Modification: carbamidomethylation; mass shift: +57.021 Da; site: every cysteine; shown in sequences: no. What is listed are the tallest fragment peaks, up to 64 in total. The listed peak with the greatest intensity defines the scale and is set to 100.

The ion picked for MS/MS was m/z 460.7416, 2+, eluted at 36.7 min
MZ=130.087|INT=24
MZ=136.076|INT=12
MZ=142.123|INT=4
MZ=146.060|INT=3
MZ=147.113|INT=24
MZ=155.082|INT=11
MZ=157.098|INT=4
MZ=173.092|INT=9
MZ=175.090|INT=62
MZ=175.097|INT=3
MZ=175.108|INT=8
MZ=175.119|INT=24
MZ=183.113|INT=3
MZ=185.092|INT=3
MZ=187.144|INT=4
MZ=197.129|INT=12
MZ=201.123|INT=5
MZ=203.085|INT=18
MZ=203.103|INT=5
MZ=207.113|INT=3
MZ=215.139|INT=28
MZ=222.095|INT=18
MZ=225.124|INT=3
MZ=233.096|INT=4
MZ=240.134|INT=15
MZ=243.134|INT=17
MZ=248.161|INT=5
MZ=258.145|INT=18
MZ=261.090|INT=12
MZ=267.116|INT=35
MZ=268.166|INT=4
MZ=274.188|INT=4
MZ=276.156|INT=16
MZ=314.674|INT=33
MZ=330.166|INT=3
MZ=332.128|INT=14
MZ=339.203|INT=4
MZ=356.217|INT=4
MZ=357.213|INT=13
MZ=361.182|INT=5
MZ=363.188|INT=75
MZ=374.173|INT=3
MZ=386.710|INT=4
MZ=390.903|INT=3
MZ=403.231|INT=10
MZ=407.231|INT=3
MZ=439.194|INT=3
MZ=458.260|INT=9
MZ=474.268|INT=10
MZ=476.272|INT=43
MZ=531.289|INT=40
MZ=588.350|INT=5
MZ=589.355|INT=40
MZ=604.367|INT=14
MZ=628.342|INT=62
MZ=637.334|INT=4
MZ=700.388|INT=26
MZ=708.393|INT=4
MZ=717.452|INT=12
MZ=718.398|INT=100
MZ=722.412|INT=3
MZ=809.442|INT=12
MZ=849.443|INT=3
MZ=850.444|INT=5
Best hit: AMEIISEK
Chance of being right: 99%
Modified residues: none; Formula: C39H69N9O14S; Bonds covered: 7 of 7; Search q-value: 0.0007
Peak identities:
718.398	y6
363.188	y3
175.090	a2
476.272	y4
589.355	y5
215.139	internal EI-CO
700.388	y6-H2O
147.113	y1
130.087	y1-NH3
258.145	y2-H2O
203.085	b2
243.134	internal EI
276.156	y2
332.128	b3
261.090	internal ME
458.260	y4-H2O
201.123	internal IS
233.096	internal ME-CO
356.217	internal EII
183.113	internal IS-H2O
849.443	y7
374.173	internal MEI
330.166	internal ISE
225.124	internal EI-H2O

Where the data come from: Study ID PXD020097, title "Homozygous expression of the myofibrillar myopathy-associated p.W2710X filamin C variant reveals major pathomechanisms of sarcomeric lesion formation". Species sampled: Mus musculus. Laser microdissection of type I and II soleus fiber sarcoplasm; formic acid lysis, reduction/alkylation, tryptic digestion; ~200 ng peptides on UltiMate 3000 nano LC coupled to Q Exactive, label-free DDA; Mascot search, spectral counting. Recorded for this sample: material: soleus muscle fiber sarcoplasm, laser-microdissected; extract: tryptic digest. Enzymatic digestion was performed using trypsin. Acquisition instrument: Q Exactive.